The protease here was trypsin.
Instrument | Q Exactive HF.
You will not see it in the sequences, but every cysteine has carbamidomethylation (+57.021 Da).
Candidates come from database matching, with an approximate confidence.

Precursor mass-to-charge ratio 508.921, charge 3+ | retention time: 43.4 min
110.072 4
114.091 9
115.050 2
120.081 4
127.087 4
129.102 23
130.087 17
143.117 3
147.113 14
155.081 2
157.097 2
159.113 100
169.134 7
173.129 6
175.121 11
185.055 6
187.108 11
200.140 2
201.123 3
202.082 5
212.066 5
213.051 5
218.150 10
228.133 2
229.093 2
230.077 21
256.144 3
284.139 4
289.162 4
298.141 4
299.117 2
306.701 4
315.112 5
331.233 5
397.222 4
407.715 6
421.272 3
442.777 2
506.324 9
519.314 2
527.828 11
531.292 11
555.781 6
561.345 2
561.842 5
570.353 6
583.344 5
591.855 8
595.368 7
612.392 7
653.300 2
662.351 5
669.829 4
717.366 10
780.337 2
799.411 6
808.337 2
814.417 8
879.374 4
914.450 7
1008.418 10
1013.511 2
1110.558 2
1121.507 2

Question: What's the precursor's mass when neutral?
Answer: 1523.741 Da, where the mass equals 3 times (m/z − 1.00728).

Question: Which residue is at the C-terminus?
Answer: Lysine, symbol K.

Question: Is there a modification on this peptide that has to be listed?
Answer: No modifications to list.

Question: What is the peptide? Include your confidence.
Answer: SVGGGGPVDHMAELAK
Posterior probability: 99%

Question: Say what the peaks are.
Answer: {"147.113": "y1 +K", "218.150": "y2 +A", "331.233": "y3 +L", "662.351": "y6 +MAE", "799.411": "y7 +H", "914.450": "y8 +D", "1013.511": "y9 +V", "1110.558": "y10 +P", "555.781": "y10++", "669.829": "y14++", "187.108": "b2 +SV", "129.102": "y1-H2O", "130.087": "y1-NH3", "200.140": "y2-H2O", "201.123": "y2-NH3", "159.113": "a2", "115.050": "int. GG", "127.087": "int. GP-CO", "155.081": "int. GP", "157.097": "int. VG", "229.093": "int. GGGG", "110.072": "immonium H"}

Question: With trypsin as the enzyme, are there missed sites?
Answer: None were missed.